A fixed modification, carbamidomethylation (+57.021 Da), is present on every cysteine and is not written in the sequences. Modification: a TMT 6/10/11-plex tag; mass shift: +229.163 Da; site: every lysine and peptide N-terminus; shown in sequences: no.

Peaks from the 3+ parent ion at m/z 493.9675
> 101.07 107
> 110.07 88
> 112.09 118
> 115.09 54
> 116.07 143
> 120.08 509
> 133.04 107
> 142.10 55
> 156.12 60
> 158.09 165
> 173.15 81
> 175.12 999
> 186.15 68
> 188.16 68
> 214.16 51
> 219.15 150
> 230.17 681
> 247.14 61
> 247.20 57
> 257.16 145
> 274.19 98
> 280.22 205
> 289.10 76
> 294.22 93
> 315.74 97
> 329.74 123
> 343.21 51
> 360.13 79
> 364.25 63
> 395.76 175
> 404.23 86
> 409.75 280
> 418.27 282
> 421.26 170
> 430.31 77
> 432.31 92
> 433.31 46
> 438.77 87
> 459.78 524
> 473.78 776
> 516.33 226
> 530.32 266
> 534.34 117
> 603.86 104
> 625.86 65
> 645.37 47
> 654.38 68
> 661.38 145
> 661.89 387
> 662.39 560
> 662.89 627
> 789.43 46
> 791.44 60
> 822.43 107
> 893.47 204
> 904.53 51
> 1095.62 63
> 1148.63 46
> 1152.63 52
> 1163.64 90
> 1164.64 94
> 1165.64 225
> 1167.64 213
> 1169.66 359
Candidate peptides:
1. KACQIFVR (confident, 99%)
Theoretical neutral mass: 1478.8797 Da
Precursor mass error: +0.6 ppm
Cleavages seen: 7 of 7
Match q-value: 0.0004
Protein: Heterogeneous nuclear ribonucleoprotein M (Hnrnpm, Q9D0E1)
Location: 650-657
Organism: Mus musculus
Measured neutral mass: 1478.881 Da
Peak annotations:
* 175.12 = y1
* 274.19 = y2
* 421.26 = y3
* 534.34 = y4
* 822.43 = y6
* 893.47 = y7
* 294.22 = b1^2+
* 329.74 = b2^2+
* 409.75 = b3^2+
* 473.78 = b4^2+
* 530.32 = b5^2+
* 603.86 = b6^2+
* 158.09 = y1-17
* 257.16 = y2-17
* 404.23 = y3-17
* 516.33 = y4-18
* 645.37 = y5-17
* 219.15 = int(FV-28)
* 247.14 = int(FV)
* 289.10 = int(CQ)
* 360.13 = int(ACQ)
* 101.07 = immonium Q
* 112.09 = immonium R-17
* 120.08 = immonium F
* 133.04 = immonium C(cam)
* 230.17 = cleaved tag

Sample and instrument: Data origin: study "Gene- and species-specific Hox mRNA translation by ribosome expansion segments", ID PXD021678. Taxonomy: Mus musculus. Enzymatic digestion was performed using trypsin. Instrument = LTQ Orbitrap Elite; fragmentation = HCD.